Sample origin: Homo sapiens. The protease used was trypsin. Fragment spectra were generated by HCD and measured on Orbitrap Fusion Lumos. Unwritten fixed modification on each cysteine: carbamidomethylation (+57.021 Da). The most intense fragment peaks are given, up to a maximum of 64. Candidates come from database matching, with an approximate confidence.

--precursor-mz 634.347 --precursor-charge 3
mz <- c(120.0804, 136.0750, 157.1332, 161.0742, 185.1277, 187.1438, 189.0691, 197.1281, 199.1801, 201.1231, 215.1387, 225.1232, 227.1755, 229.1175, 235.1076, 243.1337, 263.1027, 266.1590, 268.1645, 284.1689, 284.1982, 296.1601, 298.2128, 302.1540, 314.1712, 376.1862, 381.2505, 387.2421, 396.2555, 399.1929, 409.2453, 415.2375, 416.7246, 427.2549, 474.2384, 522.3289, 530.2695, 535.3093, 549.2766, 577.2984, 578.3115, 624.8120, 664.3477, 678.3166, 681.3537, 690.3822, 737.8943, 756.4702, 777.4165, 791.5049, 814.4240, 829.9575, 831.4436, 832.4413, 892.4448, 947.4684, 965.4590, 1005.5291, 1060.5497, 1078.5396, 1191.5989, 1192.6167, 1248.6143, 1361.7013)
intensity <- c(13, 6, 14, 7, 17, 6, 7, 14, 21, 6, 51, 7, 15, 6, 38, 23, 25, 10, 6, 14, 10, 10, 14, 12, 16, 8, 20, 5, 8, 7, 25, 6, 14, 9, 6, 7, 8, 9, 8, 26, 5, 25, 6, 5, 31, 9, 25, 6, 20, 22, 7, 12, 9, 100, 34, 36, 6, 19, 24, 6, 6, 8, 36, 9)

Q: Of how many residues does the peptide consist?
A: The peptide is 17 residues long.

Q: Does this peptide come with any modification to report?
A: Modified: yes (a heavy SILAC label on K14 and a heavy SILAC label on K17).

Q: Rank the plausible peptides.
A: ELAILLGMLDPAEK[Label:13C(6)15N(2)]DEK[Label:13C(6)15N(2)] [near certain, 99%]

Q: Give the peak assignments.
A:
157.1332  internal-LA-CO
161.0742  internal-GM-CO
185.1277  internal-LA
189.0691  internal-GM
199.1801  internal-IL-CO
201.1231  internal-LD-CO
215.1387  a2
225.1232  b2-H2O
227.1755  internal-IL
229.1175  internal-LD
243.1337  b2
266.1590  y2-H2O
284.1689  y2
284.1982  internal-LLG
296.1601  b3-H2O
298.2128  internal-LAI
302.1540  internal-LGM
314.1712  b3
399.1929  y3
409.2453  b4-H2O
415.2375  internal-LLGM
416.7246  y7 2+
427.2549  b4
474.2384  y8 2+
522.3289  b5-H2O
535.3093  y4
549.2766  internal-PAEK[Label:13C(6)15N(2)]D
624.8120  y11 2+
664.3477  y5
678.3166  internal-PAEK[Label:13C(6)15N(2)]DE
681.3537  y12 2+
737.8943  y13 2+
814.4240  y7-H2O
829.9575  y15 2+
832.4413  y7
947.4684  y8
1060.5497  y9
1191.5989  y10
1248.6143  y11
1361.7013  y12